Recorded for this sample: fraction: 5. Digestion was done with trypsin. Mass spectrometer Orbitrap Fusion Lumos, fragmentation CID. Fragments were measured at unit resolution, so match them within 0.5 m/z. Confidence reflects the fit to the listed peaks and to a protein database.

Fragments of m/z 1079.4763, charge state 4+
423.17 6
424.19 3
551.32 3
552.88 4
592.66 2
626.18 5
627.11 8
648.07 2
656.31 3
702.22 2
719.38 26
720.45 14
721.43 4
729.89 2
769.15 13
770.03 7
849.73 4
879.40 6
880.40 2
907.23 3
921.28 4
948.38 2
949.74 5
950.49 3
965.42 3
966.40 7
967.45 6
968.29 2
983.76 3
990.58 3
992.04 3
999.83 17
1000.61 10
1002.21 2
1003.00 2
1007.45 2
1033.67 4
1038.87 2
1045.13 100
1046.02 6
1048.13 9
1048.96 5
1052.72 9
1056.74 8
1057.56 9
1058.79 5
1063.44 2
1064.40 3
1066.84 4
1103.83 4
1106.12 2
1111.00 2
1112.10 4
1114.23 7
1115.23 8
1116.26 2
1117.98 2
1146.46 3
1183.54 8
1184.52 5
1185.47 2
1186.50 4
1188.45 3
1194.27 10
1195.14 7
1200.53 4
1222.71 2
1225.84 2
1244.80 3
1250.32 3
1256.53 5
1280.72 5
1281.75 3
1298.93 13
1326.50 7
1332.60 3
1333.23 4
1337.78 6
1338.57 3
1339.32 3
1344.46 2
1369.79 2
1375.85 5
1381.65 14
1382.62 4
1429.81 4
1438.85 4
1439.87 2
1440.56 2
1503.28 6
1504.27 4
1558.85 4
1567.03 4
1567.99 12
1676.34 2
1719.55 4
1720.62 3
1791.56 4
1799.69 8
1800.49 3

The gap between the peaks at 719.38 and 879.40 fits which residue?
The gap amounts to 160.02; the matching residue is cysteine (C) with carbamidomethylation at residue mass 160.03.

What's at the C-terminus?
Arginine, symbol R.

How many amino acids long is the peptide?
Length: 32 residues.

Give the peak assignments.
423.17 (y3 +TFR), 551.32 (y4 +Q), 719.38 (y6 +PA), 879.40 (y7 +C(cam)), 966.40 (y8 +S), 1183.54 (y10 +GC(cam)), 1440.56 (y12 +EQ), 1045.13 (y18++), 769.15 (b8++), 999.83 (b12++), 1194.27 (b15++ +NDC(cam)), 1222.71 (b16++ +G), 720.45 (y6 13C), 880.40 (y7 13C), 1184.52 (y10 13C)

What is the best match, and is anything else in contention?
{"(tmt)-FC(cam)K(tmt)PLFWVC(cam)DSVNDC(cam)GDNSDEQGC(cam)SC(cam)PAQTFR": 0.99}

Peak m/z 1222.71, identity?
m/z 1222.71 is assigned as b16++, that is, the first 16 residues (FCKPLFWVCDSVNDCG), charge 2+.